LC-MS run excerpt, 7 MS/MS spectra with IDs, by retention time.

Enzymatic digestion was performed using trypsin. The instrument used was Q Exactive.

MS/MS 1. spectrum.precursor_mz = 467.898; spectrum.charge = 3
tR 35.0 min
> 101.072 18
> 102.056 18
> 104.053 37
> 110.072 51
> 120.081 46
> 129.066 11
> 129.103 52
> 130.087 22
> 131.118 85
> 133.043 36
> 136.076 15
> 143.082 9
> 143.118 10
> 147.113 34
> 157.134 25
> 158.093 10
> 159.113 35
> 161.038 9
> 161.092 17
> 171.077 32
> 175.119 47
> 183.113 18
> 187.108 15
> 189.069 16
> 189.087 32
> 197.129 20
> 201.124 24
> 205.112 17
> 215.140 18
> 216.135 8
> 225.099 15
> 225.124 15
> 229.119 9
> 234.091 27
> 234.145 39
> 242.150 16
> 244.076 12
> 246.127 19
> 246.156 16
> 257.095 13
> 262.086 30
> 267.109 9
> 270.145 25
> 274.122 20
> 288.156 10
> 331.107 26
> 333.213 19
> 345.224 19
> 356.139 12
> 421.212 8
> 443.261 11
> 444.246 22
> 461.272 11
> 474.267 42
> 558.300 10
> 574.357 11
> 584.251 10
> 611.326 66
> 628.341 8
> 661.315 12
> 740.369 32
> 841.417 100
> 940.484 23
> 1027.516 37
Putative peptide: IC[+57.0215]TSVTEHEVAR, 99%
Annotated peaks:
841.417 → y7
611.326 → y5
110.072 → Imm-H
175.119 → y1
474.267 → y4
1027.516 → y9
133.043 → Imm-C(cam)
740.369 → y6
270.145 → internal-TSV-H2O
940.484 → y8
274.122 → b2
345.224 → y3
246.127 → a2
102.056 → Imm-E
246.156 → y2
158.093 → y1-NH3
288.156 → internal-TSV
421.212 → y7++

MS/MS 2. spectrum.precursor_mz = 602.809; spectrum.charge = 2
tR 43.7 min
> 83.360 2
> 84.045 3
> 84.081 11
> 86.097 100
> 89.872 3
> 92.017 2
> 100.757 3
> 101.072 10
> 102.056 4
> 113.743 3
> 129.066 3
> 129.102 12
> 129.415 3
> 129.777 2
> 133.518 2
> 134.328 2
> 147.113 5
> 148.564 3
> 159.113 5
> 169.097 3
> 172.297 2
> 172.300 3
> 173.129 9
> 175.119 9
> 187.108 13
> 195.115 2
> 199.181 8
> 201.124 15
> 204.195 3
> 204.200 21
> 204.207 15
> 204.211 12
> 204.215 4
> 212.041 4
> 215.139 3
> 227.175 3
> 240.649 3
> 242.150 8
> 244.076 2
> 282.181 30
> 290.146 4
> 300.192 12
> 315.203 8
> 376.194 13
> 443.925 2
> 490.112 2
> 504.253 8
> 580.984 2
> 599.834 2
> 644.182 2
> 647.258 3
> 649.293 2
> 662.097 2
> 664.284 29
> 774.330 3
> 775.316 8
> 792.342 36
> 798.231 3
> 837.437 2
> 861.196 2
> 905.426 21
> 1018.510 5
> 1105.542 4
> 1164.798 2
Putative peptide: VSLLQC[+57.0215]QGGSR, 99%
Annotated peaks:
86.097 → Imm-L/I
792.342 → y7
282.181 → b3-H2O
664.284 → y6
905.426 → y8
201.124 → internal-SL
187.108 → b2
376.194 → y4
300.192 → b3
101.072 → Imm-Q
173.129 → internal-SL-CO
175.119 → y1
242.150 → internal-LQ
504.253 → y5
775.316 → y7-NH3
199.181 → internal-LL-CO
159.113 → a2
1018.510 → y9
1105.542 → y10
84.045 → Imm-Q-NH3
647.258 → y6-NH3
169.097 → b2-H2O
774.330 → y7-H2O
227.175 → internal-LL

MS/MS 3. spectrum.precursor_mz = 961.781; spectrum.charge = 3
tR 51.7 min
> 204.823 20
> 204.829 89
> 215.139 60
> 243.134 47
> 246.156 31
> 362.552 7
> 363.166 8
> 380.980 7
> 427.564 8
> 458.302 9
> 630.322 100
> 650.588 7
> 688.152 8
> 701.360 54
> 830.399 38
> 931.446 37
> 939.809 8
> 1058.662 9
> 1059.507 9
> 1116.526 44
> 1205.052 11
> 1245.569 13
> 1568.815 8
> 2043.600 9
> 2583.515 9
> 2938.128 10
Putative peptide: LEADESISVAHEASAQEGQTEAPSAEAR, 90%
Annotated peaks:
630.322 → y6
215.139 → a2
701.360 → y7
243.134 → b2
1116.526 → y11
830.399 → y8
931.446 → y9
246.156 → y2
1245.569 → y12
1059.507 → y10

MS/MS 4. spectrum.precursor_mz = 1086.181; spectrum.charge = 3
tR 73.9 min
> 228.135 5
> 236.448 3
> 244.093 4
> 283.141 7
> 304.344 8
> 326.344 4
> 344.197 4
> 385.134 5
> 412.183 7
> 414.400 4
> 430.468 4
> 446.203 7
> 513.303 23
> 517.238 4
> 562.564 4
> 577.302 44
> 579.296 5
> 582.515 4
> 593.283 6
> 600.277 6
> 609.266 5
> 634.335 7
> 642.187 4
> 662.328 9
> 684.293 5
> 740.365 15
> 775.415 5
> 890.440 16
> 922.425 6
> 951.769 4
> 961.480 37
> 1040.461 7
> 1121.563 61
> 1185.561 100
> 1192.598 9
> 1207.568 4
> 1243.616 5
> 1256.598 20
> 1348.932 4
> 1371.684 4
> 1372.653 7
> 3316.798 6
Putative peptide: FTIYHIDAPGQESNAENLAPGYQYPSM[+15.9949]VK, 90%
Annotated peaks:
1185.561 → y10
1121.563 → y10-CH4SO
577.302 → y5
961.480 → b8
513.303 → y5-CH4SO
1256.598 → y11
890.440 → b7
740.365 → y6
662.328 → b5
1192.598 → y11-CH4SO
283.141 → internal-PGQ
1372.653 → b12
446.203 → internal-PGYQ
412.183 → internal-PGQE
634.335 → a5
593.283 → y10++
1243.616 → b11
775.415 → b6
609.266 → internal-PGYQY
228.135 → internal-NL
344.197 → b3-H2O
244.093 → internal-EN

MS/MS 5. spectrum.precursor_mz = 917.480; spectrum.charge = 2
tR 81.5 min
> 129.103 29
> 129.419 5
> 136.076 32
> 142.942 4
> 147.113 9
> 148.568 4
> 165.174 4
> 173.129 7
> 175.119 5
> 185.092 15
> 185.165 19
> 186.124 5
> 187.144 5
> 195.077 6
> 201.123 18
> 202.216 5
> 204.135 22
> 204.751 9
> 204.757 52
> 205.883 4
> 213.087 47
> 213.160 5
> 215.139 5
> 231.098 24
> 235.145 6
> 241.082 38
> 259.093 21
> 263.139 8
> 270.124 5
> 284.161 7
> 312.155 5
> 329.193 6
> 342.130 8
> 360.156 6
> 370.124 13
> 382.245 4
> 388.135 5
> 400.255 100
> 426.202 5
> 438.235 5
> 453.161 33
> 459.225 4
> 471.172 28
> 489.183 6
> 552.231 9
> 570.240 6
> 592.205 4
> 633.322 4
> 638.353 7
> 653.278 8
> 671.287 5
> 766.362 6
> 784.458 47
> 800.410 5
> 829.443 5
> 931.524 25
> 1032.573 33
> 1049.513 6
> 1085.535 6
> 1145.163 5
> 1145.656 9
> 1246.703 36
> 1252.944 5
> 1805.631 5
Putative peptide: EEETVTITFPSSLPVGK, 99%
Annotated peaks:
400.255 → y4
784.458 → y8
241.082 → b2-H2O
1246.703 → y12
1032.573 → y10
129.103 → y1-H2O
471.172 → b4-H2O
931.524 → y9
231.098 → a2
204.135 → y2
259.093 → b2
201.123 → internal-TV
185.092 → internal-PS
370.124 → b3-H2O
147.113 → y1
1145.656 → y11
173.129 → internal-TV-CO
570.240 → b5-H2O
489.183 → b4
388.135 → b3
671.287 → b6-H2O
186.124 → y2-H2O
215.139 → internal-TI
187.144 → internal-TI-CO
382.245 → y4-H2O

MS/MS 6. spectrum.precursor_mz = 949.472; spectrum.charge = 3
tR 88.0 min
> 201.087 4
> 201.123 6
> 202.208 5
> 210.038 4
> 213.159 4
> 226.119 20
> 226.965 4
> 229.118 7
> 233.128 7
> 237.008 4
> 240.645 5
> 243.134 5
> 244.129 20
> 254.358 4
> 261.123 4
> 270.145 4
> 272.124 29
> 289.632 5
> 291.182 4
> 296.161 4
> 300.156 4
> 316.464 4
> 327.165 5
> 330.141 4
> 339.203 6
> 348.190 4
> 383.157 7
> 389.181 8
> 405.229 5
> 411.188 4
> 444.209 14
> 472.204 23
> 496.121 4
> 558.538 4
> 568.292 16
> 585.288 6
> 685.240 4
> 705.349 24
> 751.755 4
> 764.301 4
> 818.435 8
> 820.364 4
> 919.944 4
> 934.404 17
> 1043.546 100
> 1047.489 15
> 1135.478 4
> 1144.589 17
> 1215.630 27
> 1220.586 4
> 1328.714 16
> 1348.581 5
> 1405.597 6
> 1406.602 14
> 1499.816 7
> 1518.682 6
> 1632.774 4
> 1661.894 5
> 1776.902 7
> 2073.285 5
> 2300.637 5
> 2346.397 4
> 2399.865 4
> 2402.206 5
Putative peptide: DGVEALGGSFHDYGILATPQLHYMVR, 99%
Annotated peaks:
1043.546 → y8
272.124 → b3
1215.630 → y10
705.349 → y5
472.204 → b5
244.129 → a3
226.119 → internal-PQ
1144.589 → y9
568.292 → y4
1328.714 → y11
444.209 → a5
818.435 → y6
229.118 → internal-VE
1776.902 → y15
383.157 → b4-H2O
585.288 → b6
1518.682 → b15
339.203 → internal-PQL
201.123 → internal-VE-CO
1405.597 → b14
327.165 → internal-TPQ
1348.581 → b13
1661.894 → y14
405.229 → y3
270.145 → internal-ATP
201.087 → internal-EA
300.156 → internal-VEA

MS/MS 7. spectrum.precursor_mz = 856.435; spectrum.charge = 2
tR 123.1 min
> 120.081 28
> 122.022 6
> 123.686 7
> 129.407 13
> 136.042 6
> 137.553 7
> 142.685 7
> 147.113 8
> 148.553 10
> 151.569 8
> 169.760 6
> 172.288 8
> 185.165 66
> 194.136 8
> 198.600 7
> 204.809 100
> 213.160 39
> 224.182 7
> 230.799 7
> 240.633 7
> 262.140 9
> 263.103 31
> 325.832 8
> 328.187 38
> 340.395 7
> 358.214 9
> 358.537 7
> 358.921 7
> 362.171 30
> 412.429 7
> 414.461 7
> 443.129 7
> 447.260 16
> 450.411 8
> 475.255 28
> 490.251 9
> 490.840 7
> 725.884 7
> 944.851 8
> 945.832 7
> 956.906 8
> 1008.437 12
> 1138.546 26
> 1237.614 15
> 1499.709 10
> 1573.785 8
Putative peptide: LVDFVIQFMEDIDK, 99%
Annotated peaks:
185.165 → a2
213.160 → b2
328.187 → b3
263.103 → internal-DF
362.171 → internal-VDF
120.081 → Imm-F
475.255 → b4
1138.546 → y9
447.260 → a4
1237.614 → y10
1008.437 → y8-NH3
1499.709 → y12
490.251 → y4
262.140 → y2
147.113 → y1